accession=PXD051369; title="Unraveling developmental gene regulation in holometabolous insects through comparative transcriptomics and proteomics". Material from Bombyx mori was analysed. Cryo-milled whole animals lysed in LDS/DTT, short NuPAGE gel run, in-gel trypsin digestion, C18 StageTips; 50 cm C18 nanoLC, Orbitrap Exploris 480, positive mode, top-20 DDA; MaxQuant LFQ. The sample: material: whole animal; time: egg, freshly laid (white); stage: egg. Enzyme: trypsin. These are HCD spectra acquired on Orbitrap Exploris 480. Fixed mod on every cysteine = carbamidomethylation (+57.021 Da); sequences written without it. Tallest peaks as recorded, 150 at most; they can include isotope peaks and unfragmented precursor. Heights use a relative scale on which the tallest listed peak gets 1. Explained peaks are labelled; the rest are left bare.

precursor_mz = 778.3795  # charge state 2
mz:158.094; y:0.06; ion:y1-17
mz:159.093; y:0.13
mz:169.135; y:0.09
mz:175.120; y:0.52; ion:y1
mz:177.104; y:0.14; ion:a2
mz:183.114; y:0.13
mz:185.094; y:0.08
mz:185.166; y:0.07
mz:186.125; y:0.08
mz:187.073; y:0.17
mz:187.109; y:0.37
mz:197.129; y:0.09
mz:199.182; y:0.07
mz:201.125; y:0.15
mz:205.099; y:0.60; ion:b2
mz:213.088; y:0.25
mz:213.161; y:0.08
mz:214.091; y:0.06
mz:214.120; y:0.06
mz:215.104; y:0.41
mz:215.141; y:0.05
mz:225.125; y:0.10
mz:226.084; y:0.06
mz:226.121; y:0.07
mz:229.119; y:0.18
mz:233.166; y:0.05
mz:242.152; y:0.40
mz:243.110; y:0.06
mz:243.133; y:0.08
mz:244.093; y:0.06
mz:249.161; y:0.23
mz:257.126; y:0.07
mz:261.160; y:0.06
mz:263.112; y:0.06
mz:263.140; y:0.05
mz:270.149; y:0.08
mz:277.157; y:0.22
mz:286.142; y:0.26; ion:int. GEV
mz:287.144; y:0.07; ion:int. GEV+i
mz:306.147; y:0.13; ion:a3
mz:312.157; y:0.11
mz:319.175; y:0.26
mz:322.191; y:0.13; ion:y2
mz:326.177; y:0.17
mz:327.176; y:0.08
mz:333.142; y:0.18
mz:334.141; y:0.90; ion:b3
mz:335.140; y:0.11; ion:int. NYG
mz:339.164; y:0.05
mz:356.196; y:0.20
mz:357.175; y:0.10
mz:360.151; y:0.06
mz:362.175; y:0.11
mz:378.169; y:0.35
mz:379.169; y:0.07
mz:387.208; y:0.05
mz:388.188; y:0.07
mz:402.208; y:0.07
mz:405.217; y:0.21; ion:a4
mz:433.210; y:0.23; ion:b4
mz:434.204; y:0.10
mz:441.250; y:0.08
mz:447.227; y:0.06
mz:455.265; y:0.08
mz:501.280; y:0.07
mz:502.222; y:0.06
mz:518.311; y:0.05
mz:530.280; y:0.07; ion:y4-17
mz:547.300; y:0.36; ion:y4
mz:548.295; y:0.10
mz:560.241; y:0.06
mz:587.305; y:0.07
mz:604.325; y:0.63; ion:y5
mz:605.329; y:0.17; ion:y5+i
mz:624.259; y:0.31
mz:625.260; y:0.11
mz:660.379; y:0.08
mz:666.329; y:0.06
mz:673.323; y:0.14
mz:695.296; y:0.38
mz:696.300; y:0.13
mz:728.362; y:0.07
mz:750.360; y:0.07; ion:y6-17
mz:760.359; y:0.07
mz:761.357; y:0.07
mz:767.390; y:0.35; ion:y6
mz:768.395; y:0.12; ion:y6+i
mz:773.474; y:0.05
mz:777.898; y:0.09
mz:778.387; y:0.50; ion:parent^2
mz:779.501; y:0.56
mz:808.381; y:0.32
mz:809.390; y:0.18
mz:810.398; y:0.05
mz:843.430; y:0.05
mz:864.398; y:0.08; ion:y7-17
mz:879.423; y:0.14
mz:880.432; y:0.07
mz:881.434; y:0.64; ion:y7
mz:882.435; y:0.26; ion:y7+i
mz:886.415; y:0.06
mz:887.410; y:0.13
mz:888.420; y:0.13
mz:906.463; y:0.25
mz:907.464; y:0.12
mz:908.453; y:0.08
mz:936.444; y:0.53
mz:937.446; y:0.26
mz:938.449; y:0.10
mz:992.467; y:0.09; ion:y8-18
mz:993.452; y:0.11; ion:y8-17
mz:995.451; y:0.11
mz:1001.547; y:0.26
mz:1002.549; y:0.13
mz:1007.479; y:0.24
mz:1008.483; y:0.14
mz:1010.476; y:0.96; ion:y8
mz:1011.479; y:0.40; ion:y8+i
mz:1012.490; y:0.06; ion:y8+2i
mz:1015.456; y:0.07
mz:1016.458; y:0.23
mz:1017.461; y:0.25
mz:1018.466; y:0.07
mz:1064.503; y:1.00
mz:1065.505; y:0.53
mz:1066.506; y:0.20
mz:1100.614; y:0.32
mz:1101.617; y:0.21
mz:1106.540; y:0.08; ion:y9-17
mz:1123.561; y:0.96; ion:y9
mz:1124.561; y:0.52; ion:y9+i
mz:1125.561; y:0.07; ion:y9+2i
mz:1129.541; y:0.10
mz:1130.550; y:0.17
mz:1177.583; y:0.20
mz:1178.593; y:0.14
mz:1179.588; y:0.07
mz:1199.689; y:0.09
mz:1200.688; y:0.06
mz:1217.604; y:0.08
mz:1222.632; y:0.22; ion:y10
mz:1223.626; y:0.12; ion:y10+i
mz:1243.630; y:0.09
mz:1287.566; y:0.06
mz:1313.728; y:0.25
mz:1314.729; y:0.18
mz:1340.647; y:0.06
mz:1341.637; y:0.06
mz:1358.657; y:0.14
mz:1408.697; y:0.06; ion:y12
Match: FGEVLENYGPQFR, probability 90%
Modified residues: none | Formula: C72H102N18O21 | Theoretical neutral mass: 1554.7467 Da | Explained intensity: 38% | Organism: Bombyx mori